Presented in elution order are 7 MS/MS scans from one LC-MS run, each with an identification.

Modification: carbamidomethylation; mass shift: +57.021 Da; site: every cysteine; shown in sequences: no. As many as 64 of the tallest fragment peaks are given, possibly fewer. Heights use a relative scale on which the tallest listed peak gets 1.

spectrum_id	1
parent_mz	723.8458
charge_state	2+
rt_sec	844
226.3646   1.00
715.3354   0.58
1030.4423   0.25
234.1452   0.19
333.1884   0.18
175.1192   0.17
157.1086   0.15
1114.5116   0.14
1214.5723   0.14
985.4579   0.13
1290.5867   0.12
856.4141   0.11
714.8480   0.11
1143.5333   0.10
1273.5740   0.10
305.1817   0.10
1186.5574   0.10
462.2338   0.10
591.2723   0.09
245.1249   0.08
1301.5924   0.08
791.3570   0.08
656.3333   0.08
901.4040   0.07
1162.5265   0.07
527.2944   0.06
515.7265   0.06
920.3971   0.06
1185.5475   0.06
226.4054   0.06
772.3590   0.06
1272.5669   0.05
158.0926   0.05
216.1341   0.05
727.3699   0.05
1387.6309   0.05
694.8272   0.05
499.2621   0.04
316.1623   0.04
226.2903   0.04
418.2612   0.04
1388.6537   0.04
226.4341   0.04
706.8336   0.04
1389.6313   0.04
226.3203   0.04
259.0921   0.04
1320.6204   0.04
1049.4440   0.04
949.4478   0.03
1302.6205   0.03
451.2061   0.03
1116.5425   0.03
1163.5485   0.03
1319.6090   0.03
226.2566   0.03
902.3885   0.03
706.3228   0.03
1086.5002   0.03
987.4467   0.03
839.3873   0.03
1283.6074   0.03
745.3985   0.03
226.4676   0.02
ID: RQLEEAEEEASR
Est. probability: 99%
Assigned peaks: 157.11 (y1-H2O), 158.09 (y1-NH3), 175.12 (y1), 245.12 (y2-NH3), 259.09 (internal EE), 316.16 (y3-NH3), 333.19 (y3), 462.23 (y4), 527.29 (b4), 591.27 (y5), 656.33 (b5), 714.85 (parent-H2O 2+), 715.34 (parent-NH3 2+), 727.37 (b6), 791.36 (y7), 839.39 (b7-NH3), 856.41 (b7), 902.39 (y8-H2O), 920.40 (y8), 985.46 (b8), 1049.44 (y9), 1114.51 (b9), 1162.53 (y10), 1185.55 (b10), 1272.57 (b11), 1273.57 (y11-NH3), 1290.59 (y11)

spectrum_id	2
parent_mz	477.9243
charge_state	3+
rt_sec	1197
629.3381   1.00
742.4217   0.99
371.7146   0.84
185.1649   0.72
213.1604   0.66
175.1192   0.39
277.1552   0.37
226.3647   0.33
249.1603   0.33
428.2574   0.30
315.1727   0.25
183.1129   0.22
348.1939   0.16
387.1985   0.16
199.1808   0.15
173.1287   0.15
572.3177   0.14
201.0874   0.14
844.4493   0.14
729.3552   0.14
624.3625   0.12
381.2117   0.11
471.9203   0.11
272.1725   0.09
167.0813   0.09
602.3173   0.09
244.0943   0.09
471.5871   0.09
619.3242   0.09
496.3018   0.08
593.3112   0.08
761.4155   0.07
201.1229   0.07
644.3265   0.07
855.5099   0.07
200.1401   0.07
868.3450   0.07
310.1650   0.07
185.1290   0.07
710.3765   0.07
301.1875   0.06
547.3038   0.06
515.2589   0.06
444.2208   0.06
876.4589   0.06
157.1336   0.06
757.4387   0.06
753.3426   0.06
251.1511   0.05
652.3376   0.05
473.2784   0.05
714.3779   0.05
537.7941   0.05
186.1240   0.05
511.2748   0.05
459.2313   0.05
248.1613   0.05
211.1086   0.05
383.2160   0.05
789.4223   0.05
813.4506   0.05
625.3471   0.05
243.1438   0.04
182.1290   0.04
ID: KGGELASAVHAYTK
Est. probability: 90%
Assigned peaks: 186.12 (b2), 243.14 (b3), 248.16 (y2), 310.17 (y5 2+), 471.92 (parent-H2O 3+), 511.27 (b11 2+), 619.32 (y5), 652.34 (y13 2+), 714.38 (b8), 789.42 (y7), 813.45 (b9), 876.46 (y8)

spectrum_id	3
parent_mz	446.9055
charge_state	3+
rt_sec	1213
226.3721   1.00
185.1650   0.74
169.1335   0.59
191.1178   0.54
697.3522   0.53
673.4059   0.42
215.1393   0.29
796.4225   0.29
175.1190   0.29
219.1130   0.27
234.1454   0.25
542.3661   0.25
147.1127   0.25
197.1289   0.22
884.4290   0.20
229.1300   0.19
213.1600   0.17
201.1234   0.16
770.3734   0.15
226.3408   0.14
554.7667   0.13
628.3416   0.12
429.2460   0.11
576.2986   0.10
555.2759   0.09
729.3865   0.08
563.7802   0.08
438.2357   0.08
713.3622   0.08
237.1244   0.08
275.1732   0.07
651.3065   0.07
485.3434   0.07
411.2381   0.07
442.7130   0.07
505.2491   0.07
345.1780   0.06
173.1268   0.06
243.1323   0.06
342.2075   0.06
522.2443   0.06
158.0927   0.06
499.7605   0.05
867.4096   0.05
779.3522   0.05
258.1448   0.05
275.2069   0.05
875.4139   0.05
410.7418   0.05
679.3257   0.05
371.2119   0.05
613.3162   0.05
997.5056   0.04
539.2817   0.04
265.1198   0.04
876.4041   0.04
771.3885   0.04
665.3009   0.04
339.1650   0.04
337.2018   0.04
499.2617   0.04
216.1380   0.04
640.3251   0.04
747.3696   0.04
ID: LVEINGHNVESK
Est. probability: 99%
Assigned peaks: 147.11 (y1), 185.17 (a2), 213.16 (b2), 216.14 (y2-H2O), 234.15 (y2), 342.21 (b3), 345.18 (y3-H2O), 442.71 (y8 2+), 499.26 (y9 2+), 554.77 (y10-H2O 2+), 563.78 (y10 2+), 576.30 (y5), 613.32 (y11 2+), 713.36 (y6), 770.37 (y7), 867.41 (y8-NH3), 884.43 (y8), 997.51 (y9)

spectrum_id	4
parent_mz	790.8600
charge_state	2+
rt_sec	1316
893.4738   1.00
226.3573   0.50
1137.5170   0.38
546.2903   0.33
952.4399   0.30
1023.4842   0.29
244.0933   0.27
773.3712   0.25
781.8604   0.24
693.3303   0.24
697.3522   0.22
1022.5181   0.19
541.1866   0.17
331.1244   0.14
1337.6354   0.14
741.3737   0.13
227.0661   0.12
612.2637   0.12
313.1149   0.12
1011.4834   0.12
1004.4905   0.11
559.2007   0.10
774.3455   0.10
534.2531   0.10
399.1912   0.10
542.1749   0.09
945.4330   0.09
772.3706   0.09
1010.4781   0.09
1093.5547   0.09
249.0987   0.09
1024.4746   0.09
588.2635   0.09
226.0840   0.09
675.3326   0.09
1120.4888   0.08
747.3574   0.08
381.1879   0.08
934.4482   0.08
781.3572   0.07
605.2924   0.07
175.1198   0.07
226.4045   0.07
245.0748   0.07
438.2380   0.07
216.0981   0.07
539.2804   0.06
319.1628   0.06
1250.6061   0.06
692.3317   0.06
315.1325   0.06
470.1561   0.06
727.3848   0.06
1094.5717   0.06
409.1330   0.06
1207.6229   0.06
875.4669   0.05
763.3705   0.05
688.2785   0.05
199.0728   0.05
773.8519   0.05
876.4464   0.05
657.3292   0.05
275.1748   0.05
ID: EDENAEPVGTTYQK
Est. probability: 98%
Assigned peaks: 227.07 (b2-H2O), 245.07 (b2), 275.17 (y2), 315.13 (internal ENA), 438.24 (y3), 470.16 (b4-H2O), 539.28 (y4), 541.19 (b5-H2O), 542.17 (b5-NH3), 559.20 (b5), 697.35 (y6), 781.86 (parent-H2O 2+), 875.47 (y8-H2O), 876.45 (y8-NH3), 893.47 (y8), 1022.52 (y9), 1093.55 (y10)

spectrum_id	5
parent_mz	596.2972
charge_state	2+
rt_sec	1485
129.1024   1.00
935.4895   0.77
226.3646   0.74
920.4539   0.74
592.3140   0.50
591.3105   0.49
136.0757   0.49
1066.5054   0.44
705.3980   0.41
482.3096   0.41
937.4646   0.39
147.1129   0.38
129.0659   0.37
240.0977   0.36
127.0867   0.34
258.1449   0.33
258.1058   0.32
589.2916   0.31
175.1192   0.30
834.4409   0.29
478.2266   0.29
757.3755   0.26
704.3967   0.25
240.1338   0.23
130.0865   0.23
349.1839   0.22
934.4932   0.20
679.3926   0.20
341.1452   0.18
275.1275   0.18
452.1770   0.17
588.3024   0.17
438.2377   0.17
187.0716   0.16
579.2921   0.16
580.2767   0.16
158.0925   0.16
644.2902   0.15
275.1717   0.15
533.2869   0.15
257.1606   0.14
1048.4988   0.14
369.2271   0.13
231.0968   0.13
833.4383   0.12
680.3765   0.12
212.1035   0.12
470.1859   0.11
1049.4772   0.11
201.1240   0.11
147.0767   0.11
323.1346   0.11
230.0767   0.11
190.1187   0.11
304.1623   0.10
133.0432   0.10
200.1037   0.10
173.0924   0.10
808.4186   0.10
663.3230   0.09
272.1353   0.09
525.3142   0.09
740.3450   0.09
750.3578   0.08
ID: EQTEILESSR
Est. probability: 99%
Assigned peaks: 158.09 (y1-NH3), 175.12 (y1), 240.10 (b2-H2O), 258.11 (b2), 341.15 (b3-H2O), 349.18 (y3), 470.19 (b4-H2O), 478.23 (y4), 591.31 (y5), 704.40 (y6), 833.44 (y7), 934.49 (y8)

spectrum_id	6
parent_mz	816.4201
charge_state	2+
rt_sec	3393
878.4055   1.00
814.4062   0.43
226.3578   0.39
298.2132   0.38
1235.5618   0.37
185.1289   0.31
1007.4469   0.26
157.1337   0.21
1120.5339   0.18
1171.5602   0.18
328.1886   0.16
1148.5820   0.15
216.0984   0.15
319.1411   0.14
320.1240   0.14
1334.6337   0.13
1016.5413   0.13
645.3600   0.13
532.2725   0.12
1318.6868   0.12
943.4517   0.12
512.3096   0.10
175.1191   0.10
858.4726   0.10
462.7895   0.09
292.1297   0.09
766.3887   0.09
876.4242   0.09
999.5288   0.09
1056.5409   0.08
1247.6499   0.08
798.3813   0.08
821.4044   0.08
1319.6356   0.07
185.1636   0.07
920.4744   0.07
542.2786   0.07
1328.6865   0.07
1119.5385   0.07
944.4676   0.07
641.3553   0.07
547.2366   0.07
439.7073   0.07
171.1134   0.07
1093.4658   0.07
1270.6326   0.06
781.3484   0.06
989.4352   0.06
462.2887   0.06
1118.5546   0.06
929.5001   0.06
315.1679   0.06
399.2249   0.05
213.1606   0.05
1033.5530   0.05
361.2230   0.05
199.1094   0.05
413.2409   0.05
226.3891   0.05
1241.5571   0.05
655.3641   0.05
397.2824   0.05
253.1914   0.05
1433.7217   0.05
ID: AILVDLEPGTM(ox)DSVR
Est. probability: 98%
Assigned peaks: 157.13 (a2), 175.12 (y1), 185.13 (b2), 185.16 (internal LV-CO), 213.16 (internal LV), 298.21 (b3), 328.19 (internal LVD), 361.22 (y3), 397.28 (b4), 439.71 (y8 2+), 512.31 (b5), 781.35 (y7), 814.41 (y8-CH4SO), 878.41 (y8), 943.45 (y9-CH4SO), 989.44 (y9-H2O), 1007.45 (y9), 1056.54 (y10-CH4SO), 1120.53 (y10), 1171.56 (y11-CH4SO), 1235.56 (y11), 1270.63 (y12-CH4SO), 1334.63 (y12)

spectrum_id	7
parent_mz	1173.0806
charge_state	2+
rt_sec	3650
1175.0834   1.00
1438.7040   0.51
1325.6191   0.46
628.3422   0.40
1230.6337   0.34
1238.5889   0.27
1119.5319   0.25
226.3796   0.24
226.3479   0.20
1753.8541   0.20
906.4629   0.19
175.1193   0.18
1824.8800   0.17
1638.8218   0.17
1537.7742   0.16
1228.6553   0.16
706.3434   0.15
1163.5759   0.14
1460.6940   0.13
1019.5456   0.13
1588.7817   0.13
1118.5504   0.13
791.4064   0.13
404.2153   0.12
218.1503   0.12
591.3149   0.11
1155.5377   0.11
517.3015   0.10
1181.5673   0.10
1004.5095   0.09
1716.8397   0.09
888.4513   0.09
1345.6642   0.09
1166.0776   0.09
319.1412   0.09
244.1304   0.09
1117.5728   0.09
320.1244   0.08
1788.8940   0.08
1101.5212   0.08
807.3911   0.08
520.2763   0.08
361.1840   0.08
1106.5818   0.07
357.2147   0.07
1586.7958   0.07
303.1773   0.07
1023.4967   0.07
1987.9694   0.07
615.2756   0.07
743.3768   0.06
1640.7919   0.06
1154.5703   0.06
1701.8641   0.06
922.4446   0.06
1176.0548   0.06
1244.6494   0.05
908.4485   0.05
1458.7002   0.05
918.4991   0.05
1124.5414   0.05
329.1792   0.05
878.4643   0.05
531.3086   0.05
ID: KDLYANTVLSGGSTM(ox)YPGIADR
Est. probability: 90%
Assigned peaks: 175.12 (y1), 244.13 (b2), 357.21 (b3), 361.18 (y3), 520.28 (b4), 591.31 (b5), 628.34 (y6), 791.41 (y7), 888.45 (b8-NH3), 1640.79 (y16)
Likely co-fragmented peptide: NGFIQSLKDDPSQSANLLAEAK, charge 2, m/z 1173.60; its peaks: 218.15 (y2), 319.14 (b3), 1118.55 (b10), 1228.66 (y12), 1586.80 (y15)

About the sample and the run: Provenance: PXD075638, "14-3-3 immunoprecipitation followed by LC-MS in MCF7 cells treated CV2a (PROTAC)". The specimen is from Homo sapiens. Pan-14-3-3 antibody immunoprecipitation from 1 mg lysate on protein A/G magnetic beads, on-bead trypsin digestion, C18 desalting; nanoLC C18 50 cm, 68 min gradient, Orbitrap Exploris 480, DDA HCD positive mode. The protease here was trypsin. Mass spectrometer: Orbitrap Exploris 480. Fragmentation method: HCD.